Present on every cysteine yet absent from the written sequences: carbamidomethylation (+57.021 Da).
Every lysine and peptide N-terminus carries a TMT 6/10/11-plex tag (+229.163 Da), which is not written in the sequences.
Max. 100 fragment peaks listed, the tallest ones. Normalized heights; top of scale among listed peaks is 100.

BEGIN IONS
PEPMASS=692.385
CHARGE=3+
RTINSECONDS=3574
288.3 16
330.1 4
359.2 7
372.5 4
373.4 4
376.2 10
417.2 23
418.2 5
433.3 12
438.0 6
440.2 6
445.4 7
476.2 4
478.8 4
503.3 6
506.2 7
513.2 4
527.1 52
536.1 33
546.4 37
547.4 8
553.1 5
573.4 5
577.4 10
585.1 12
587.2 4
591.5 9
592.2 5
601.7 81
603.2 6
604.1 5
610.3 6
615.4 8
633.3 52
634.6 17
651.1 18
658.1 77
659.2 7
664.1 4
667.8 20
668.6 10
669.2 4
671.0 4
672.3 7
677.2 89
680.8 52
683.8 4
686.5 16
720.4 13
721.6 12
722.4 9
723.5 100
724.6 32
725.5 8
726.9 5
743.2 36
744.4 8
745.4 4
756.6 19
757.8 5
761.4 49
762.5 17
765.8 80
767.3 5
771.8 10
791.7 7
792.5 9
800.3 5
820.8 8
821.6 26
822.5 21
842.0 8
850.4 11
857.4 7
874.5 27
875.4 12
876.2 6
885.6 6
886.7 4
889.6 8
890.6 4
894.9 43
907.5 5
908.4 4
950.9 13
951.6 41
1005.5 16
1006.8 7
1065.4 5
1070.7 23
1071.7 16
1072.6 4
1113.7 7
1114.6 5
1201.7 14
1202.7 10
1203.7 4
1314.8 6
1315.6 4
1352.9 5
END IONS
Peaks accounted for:
ion	m/z
y(2) +LR	288.3
y(3) +E	417.2
y(4) +E	546.4
y(5) +S	633.3
y(6) +Q	761.4
y(7) +L	874.5
y(8) +M	1005.5
y(8)^2+	503.3
y(9)^2+ +Y	585.1
y(11)^2+ +PS	677.2
b(2) +PL	440.2
b(4) +LG	610.3
b(5) +L	723.5
b(8) +PSY	1070.7
b(8)^2+	536.1
b(9) +M	1201.7
b(9)^2+	601.7
b(10) +L	1314.8
b(10)^2+	658.1
b(12)^2+ +QS	765.8
b(14)^2+ +EE	894.9
b(15)^2+ +L	950.9
y(5)-18	615.4
y(7)-17	857.4
y(11)-18^2+	667.8
b(7)-18	889.6
b(8)-18^2+	527.1
b(12)-18^2+	756.6
prec-18^3+	686.5
y(3) isotope	418.2
y(4) isotope	547.4
b(5) isotope	724.6
y(6) isotope	762.5
y(7) isotope	875.4
b(7)-18 isotope	890.6
b(8) isotope	1071.7
b(9) isotope	1202.7
b(10) isotope	1315.6
What it could be: {"PLLGLPSYMLQSEELR": 0.99}
Modifications: only the fixed ones; Formula: C91[13C]4H156N21[15N]O27S; Calculated mass: 2074.1336 Da; Order taken from the database: P1-L2, L3-G4, P6-S7

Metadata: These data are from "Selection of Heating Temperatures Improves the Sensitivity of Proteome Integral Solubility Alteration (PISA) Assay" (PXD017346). Biological source: Homo sapiens. The study evaluates how the choice of heating temperatures affects the sensitivity of the proteome integral solubility alteration (PISA) thermal shift assay. Human cell line lysate was treated with a ligand (here 10 mM NAD) or control, heated at selected temperatures (52 and 54 °C), and the soluble fractions were compared by TMT-based quantitative proteomics. Sample details: material: cell line lysate. Proteins were cut into peptides with trypsin. How were the spectra acquired? On Orbitrap Fusion, using CID. Fragments were measured at unit resolution, so match them within 0.5 m/z.